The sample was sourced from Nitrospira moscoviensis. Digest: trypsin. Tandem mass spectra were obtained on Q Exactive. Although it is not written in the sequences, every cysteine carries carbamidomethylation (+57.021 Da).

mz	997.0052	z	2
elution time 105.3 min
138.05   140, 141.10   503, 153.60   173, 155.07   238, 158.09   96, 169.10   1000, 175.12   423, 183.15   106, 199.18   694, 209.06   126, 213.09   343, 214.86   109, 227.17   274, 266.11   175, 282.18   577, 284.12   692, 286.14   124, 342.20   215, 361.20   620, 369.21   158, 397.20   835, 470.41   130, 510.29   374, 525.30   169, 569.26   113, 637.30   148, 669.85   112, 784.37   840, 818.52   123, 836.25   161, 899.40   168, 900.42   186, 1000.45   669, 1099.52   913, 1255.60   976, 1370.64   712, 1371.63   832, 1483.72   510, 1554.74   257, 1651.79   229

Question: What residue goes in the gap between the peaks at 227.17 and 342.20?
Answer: Gap: 115.03 | Match: aspartate (D) | Residue mass: 115.03

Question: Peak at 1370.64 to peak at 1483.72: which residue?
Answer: The gap amounts to 113.08; the matching residue is leucine or isoleucine (L/I) at residue mass 113.08.

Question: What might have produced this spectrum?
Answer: LLDPALDGVVTDFFEWR, probability 99%

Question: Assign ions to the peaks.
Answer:
| m/z | ion |
|---|---|
| 141.10 | internal PA-CO |
| 158.09 | y1-NH3 |
| 169.10 | internal PA |
| 175.12 | y1 |
| 199.18 | a2 |
| 213.09 | internal DP |
| 227.17 | b2 |
| 282.18 | internal PAL |
| 284.12 | internal DPA |
| 286.14 | internal LDG |
| 342.20 | b3 |
| 361.20 | y2 |
| 397.20 | internal LDPA |
| 510.29 | b5 |
| 637.30 | y4 |
| 784.37 | y5 |
| 899.40 | y6 |
| 1000.45 | y7 |
| 1099.52 | y8 |
| 1255.60 | y10 |
| 1370.64 | y11 |
| 1371.63 | y11 13C |
| 1483.72 | y12 |
| 1554.74 | y13 |
| 1651.79 | y14 |

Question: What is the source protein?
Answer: Glycoside hydrolase, family 57 (NITMOv2_3743, A0A0K2GH10), residues 559 to 575.

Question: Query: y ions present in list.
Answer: y1, y2, y4, y5, y6, y7, y8, y10, y11, y12, y13 and y14.

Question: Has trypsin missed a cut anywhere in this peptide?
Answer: No site was missed.